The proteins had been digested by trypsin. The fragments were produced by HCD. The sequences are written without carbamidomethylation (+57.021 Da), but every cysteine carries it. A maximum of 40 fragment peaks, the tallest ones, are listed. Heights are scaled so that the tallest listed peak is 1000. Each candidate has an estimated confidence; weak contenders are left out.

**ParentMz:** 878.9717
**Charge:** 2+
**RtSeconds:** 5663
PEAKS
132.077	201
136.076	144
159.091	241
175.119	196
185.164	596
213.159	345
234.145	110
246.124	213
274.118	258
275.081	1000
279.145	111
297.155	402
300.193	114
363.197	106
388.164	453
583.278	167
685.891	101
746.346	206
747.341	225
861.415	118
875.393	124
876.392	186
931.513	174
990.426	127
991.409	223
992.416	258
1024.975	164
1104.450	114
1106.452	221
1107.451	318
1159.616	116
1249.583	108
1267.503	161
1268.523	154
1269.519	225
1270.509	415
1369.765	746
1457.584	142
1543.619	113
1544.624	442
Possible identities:
1) NCIPIEVNGNSVIISK	moderate, 70%
2) another sequence or form	very low, 30%
Assignments: [(234.145, "y_2+"), (931.513, "y_9+"), (1159.616, "y_11+"), (1369.765, "y_13+"), (275.081, "b_2+"), (388.164, "b_3+"), (300.193, "int. SVI")]